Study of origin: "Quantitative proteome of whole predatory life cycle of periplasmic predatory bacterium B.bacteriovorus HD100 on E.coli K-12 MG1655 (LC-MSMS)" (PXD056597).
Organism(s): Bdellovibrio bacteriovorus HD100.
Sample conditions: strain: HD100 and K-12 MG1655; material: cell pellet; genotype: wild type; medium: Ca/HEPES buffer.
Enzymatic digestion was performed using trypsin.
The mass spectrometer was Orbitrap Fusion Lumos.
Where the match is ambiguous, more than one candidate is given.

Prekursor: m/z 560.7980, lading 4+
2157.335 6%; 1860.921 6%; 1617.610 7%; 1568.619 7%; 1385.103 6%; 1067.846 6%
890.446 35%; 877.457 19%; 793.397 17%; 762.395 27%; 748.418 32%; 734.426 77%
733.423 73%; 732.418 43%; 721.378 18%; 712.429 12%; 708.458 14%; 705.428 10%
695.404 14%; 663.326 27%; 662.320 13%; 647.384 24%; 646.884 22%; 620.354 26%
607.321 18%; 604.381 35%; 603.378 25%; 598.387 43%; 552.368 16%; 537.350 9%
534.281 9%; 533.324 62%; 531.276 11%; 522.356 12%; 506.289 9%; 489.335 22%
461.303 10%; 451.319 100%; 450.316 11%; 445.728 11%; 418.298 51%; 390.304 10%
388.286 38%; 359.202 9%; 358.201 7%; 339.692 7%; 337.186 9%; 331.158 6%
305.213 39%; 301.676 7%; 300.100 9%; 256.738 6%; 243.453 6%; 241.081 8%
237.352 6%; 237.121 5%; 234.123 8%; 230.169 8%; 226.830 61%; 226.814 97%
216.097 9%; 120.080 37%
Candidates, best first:
#1 (+304.21)-LDSQETTSTNFNFK(+304.21)	99%
Modified residues: a TMTpro tag on the N-terminus and a TMTpro tag on K14; Chemical formula: C86[13C]14H156N20[15N]4O33; Mass error: +0.5 ppm; Matched intensity: 32%; Cleavages seen: 8 of 13; Protein's organism: Bdellovibrio bacteriovorus; Residues the ladder does not order: T6-F11
Identified fragments:
Imm-F: 120.08
whole tag: 305.21
a1: 390.30
b1: 418.30
y1: 451.32
b2: 533.32
y2: 598.39
b3: 620.35
y3-NH3: 695.40
y3: 712.43
b4: 748.42
b5: 877.46
Another precursor seems to contribute: (+304.21)-GGDEVVK(+304.21)LEGLSK(+304.21)/4 at m/z 561.59, with b3 534.28, b4 663.33, y4 708.46, b5 762.40